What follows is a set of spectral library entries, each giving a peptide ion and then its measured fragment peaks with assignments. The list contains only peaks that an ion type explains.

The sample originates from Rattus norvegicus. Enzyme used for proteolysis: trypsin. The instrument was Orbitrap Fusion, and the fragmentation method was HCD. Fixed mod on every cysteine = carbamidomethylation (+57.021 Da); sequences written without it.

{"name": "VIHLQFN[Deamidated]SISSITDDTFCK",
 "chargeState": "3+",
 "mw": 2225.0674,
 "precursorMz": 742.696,
 "masses": [110.071,120.081,147.113,157.061,173.128,175.071,201.123,251.150,307.143,350.218,443.685,454.211,461.741,463.302,470.748,555.257,561.803,570.806,591.362,670.285,738.429,785.312,853.464,868.349,886.359,922.475,940.487,999.447,1035.562,1053.574,1086.475,1122.587,1140.601,1155.489,1173.505,1209.623,1227.641],
 "heights": [0.036,0.101,0.052,0.036,0.159,0.039,0.061,0.036,0.217,0.133,0.037,0.085,0.042,0.087,0.068,0.135,0.042,0.039,0.139,0.159,0.167,0.324,0.073,0.058,1.000,0.275,0.436,0.192,0.092,0.122,0.192,0.084,0.046,0.049,0.268,0.234,0.091],
 "ann": ["imm. H","imm. F","y_1","int. SS-H2O","int. SI-CO","int. SS","int. SI","int. IH","y_2","b_3","y_7++","y_3","b_8-H2O++","b_4","b_8++","y_4","b_10-H2O++","b_10++","b_5","y_5","b_6","y_6","b_7","y_7-H2O","y_7","b_8-H2O","b_8","y_8","b_9-H2O","b_9","y_9","b_10-H2O","b_10","y_10-H2O","y_10","b_11-H2O","b_11"]}
Est. probability: 0.98

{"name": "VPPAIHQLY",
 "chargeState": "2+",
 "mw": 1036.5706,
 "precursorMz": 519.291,
 "masses": [110.071,136.076,169.133,182.081,197.128,266.123,295.166,365.224,405.214,419.239,421.230,461.246,469.758,516.291,547.298,560.285,615.359,644.350,660.380,673.364,743.415,744.409,824.436,841.454,938.509],
 "heights": [0.075,0.076,0.772,0.178,0.465,0.120,0.120,0.175,0.056,0.162,0.155,0.102,0.820,0.160,0.289,0.188,0.051,0.181,0.341,0.061,0.057,0.071,0.089,1.000,0.158],
 "ann": ["imm. H","imm. Y","a_2","y_1","b_2","int. HQ","y_2","b_4","y_3-H2O","int. PAIH","y_7++","y_8-NH3++","y_8++","int. PPAIH","int. PAIHQ","y_4","b_6","int. PPAIHQ","int. PAIHQL","y_5","b_7","y_6","y_7-NH3","y_7","y_8"]}
Est. probability: 0.99